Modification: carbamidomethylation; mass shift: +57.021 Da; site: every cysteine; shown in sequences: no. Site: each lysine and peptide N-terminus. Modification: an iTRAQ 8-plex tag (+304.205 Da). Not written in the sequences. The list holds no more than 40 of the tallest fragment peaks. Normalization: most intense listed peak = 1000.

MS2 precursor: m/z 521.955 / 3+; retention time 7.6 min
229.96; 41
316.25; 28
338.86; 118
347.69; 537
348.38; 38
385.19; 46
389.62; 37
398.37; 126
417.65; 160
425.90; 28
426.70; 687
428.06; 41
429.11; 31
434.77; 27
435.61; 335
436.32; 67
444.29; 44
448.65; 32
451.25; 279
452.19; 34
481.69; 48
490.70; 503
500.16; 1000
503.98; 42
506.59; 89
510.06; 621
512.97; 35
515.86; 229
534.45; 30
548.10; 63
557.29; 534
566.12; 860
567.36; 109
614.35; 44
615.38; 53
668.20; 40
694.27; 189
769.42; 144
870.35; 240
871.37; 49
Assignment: FNTTETDK
Posterior probability: 50%
Interpreted peaks:
398.37,y4++
451.25,y1+
490.70,b6-H2O++ or y6-H2O++
500.16,y6++ or b6++
515.86,prec-H2O+++
557.29,b7++
566.12,y2+ or b2+

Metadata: Sample source (organism): Saccharomyces cerevisiae. Protein digestion was performed with trypsin. The data were collected using CID fragmentation. Expect fragment mass errors of up to 0.5 m/z.